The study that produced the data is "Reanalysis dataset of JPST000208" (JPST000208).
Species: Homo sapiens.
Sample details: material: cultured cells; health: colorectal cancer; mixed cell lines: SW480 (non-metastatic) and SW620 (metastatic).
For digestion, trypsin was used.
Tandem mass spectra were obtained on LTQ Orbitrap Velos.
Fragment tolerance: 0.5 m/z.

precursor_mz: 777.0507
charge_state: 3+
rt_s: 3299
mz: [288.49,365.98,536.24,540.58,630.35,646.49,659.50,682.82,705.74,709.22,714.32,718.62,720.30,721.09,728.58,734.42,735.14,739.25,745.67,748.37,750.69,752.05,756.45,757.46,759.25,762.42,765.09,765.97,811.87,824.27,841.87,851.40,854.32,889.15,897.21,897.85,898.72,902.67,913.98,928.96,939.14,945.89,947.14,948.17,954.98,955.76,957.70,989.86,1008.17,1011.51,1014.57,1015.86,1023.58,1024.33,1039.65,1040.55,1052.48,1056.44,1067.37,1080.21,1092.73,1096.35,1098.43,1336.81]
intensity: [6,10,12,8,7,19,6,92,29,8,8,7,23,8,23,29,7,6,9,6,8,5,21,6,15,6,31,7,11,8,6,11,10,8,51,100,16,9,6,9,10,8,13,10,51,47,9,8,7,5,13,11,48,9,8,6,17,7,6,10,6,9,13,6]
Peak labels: 682.82 is y5, 811.87 is y6, 1039.65 is y8, 659.50 is y10(2+), 897.85 is y14(2+), 954.98 is y15(2+), 1023.58 is y16(2+), 1080.21 is y17(2+), 957.70 is b16(2+), 1040.55 is y8 13C
Possible identities:
  GIIHDPYSEFMVEEHELRK | 99%
Calculated monoisotopic mass: 2328.1209 Da; Backbone bonds with an ion: 9 of 18; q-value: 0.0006; From protein: Gamma-tubulin complex component 2 (TUBGCP2, Q9BSJ2); Species: Homo sapiens; Precursor neutral mass: 2328.130 Da